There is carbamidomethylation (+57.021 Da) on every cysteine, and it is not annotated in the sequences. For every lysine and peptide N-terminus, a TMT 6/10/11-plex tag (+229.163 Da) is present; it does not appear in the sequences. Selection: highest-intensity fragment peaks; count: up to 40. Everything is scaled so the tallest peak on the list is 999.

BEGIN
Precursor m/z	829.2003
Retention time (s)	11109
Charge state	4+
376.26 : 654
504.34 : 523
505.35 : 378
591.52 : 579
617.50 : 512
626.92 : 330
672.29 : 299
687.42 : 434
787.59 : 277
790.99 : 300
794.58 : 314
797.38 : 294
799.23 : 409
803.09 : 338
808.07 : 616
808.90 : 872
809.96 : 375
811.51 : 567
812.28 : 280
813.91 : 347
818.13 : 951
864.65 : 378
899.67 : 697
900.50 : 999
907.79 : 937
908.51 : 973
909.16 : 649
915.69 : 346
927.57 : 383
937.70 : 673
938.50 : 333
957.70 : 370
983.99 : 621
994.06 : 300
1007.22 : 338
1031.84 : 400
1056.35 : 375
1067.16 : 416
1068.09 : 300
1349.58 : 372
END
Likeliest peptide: SGPPGEEAQVASQFIADVIENSQIIQK (confidence 60%)
Precursor neutral mass: 3312.772 Da
Matched peaks: y1 at 376.26, y2 at 504.34, y3 at 617.50, b14 2+ at 808.07, b15 2+ at 864.65, b17 2+ at 957.70, b18 2+ at 1007.22, y16 2+ at 1031.84, y17 2+ at 1067.16, b24 2+ at 1349.58

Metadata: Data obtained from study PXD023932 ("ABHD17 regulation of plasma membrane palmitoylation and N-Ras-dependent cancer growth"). The sample analysed here came from Homo sapiens. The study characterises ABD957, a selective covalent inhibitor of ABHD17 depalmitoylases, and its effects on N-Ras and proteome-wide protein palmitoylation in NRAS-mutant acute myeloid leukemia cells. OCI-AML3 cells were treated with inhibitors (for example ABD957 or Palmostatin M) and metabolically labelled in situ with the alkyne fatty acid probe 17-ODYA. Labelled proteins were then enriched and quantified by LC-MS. Sample conditions: strain: OCI-AML3; material: cells. The enzyme used for digestion was trypsin. The data were collected using CID fragmentation. The fragment scans are low resolution (about ±0.5 m/z).